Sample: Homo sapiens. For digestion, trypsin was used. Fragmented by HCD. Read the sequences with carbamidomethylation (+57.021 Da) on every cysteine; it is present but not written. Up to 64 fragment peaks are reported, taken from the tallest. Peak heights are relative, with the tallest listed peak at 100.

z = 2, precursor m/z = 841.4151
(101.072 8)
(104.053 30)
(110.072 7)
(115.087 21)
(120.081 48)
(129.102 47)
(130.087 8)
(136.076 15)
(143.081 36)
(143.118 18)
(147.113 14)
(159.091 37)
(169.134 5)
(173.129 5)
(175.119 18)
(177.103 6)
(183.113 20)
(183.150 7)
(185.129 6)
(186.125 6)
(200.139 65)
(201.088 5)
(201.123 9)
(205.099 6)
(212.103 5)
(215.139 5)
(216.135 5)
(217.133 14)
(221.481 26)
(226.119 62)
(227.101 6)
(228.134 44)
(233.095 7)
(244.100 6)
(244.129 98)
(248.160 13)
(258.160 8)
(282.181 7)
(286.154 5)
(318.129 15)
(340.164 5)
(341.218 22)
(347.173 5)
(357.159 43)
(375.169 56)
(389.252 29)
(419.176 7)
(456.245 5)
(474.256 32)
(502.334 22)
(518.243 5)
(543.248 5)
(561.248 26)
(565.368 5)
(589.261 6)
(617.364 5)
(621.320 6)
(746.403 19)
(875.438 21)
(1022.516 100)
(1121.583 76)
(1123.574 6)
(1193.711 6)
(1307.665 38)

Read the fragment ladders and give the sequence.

The neutral mass is 1680.816 Da for the 2+ precursor at m/z 841.4151.

y series, read from the C-terminus, beginning at water plus a proton (19.018):
y1 147.113: +128.095 = K
y ion 389.252: +242.139 = maybe E + L/I, or K + N; order not shown
y ion 502.334: +113.082 = L/I
y ion 617.364: +115.030 = D
y ion 746.403: +129.039 = E
y ion 1022.516: +276.113 = maybe E + F; order not shown
y ion 1121.583: +99.067 = V
y ion 1307.665: +186.082 = W
How far from the last y ion to MH+? 374.16 = residues left unassigned

With a proton (1.007) as the starting point, the b ladder from the N-terminus reads:
b ion 143.081: +142.074 = a gap consistent with A + A
b ion 244.129: +101.048 = T
b ion 375.169: +131.040 = M
b ion 561.248: +186.079 = W

Partial sequence: (142.074 Da)TMWV(276.113 Da)EDL(242.139 Da)K. L is written for L/I.

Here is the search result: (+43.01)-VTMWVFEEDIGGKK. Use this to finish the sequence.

The gap of 142.074 is (+43.01)-V, calculated 142.074.
The gap of 276.113 is FE, calculated 276.111.
The gap of 242.139 is GGK, calculated 242.138.
Total: 1680.818 Da calculated, 1680.816 Da from the precursor.

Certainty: 0.99
Ions assigned:
147.113: y1
389.252: y4
502.334: y5
617.364: y6
746.403: y7
1022.516: y9
1121.583: y10
1307.665: y11
143.081: b1
244.129: b2
375.169: b3
561.248: b4
129.102: y1-H2O
130.087: y1-NH3
226.119: b2-H2O
357.159: b3-H2O
115.087: a1
216.135: a2
347.173: a3
186.125: internal GK
205.099: internal TM-CO
228.134: internal IGG
233.095: internal TM
258.160: internal WV-CO
286.154: internal WV
318.129: internal MW
419.176: internal TMW
518.243: internal TMWV
104.053: imm(M)
120.081: imm(F)
159.091: imm(W)